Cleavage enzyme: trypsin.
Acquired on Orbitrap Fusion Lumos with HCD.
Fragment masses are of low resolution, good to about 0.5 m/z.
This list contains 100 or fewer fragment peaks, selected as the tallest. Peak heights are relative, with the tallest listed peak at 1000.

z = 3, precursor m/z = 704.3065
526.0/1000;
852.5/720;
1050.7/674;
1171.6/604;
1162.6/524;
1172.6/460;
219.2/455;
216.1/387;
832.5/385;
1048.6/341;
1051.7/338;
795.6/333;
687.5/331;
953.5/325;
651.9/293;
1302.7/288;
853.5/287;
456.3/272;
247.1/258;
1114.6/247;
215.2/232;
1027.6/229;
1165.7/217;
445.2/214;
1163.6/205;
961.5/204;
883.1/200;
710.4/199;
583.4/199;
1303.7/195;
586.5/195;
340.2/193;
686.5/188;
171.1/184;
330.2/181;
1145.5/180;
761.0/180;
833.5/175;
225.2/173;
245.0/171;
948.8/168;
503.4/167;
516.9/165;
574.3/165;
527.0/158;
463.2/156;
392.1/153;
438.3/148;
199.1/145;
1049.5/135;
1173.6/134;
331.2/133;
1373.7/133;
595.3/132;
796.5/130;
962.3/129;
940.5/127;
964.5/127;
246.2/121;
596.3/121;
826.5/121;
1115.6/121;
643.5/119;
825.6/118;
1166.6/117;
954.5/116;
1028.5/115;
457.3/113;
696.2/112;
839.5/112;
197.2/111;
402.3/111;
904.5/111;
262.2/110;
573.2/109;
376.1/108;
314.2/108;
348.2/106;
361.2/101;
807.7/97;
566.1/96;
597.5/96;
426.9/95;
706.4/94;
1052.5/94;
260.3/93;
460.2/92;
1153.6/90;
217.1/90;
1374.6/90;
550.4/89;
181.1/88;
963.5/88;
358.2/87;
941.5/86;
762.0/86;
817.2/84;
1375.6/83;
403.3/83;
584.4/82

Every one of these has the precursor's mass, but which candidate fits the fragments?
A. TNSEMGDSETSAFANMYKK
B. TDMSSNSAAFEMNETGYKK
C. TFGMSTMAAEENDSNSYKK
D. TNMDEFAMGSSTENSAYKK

Final answer: D, TNMDEFAMGSSTENSAYKK. Count of matched b and y ions: 6 for A, 8 for B, 3 for C and 19 for D.

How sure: 99%
Ion assignments:
- y3 +YKK, 438.3
- y6 +NSA, 710.4
- y7 +E, 839.5
- y8 +T, 940.5
- y9 +S, 1027.6
- y10 +S, 1114.6
- y11 +G, 1171.6
- y12 +M, 1302.7
- y12²⁺, 651.9
- y13 +A, 1373.7
- y13²⁺, 687.5
- y14²⁺ +F, 761.0
- y15²⁺ +E, 825.6
- y16²⁺ +D, 883.1
- y17²⁺ +M, 948.8
- b2 +TN, 216.1
- b2-NH3, 199.1
- b3-NH3, 330.2
- b4-NH3, 445.2
- b5-H2O, 573.2
- b5-NH3, 574.3
- y11²⁺ or b11²⁺, 586.5
- y8 iso1, 941.5
- y9 iso1, 1028.5
- y10 iso1, 1115.6
- y11 iso1, 1172.6
- y12 iso1, 1303.7
- y13 iso1, 1374.6